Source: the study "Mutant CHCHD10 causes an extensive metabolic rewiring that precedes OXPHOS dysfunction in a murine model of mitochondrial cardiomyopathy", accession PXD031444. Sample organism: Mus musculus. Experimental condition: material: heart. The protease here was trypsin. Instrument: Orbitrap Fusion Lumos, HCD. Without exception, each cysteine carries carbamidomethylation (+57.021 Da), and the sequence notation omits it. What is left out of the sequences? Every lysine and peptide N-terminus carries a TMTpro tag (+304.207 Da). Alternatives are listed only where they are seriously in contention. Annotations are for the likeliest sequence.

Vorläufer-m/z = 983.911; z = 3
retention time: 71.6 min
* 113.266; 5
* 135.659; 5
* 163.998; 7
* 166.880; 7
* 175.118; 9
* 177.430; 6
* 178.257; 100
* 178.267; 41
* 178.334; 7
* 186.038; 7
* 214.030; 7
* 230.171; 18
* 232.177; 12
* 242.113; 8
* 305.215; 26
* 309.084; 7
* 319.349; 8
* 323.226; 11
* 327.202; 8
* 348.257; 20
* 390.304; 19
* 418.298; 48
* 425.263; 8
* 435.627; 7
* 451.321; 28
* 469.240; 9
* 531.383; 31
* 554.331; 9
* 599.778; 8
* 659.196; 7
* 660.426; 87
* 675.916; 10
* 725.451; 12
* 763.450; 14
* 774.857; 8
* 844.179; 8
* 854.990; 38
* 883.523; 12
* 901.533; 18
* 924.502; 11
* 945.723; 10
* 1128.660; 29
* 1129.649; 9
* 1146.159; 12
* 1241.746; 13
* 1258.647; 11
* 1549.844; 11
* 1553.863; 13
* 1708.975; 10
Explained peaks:
ion	m/z
y1 +K	451.321
y5	924.502
y10	1708.975
y10++	854.990
b1 +L	418.298
b2 +L	531.383
b3 +E	660.426
b6 +PGS	901.533
b9 +LGG	1128.660
b10 +I	1241.746
b6-H2O	883.523
a1	390.304
int(PGS)	242.113
int(PGSLGG)	469.240
cleaved tag	305.215
Possible peptides: {"LLEPGSLGGIPSPAKSEEQK": 0.90}
PTMs: only the fixed ones | Elemental formula: C113[13C]21H224N26[15N]6O40 | Intensity explained: 47% | Bond coverage: 8 of 19 | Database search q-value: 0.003 | Protein: Mitochondrial import inner membrane translocase subunit Tim22 (Timm22, Q9CQ85) | Position in protein: 41-60 | Species: Mus musculus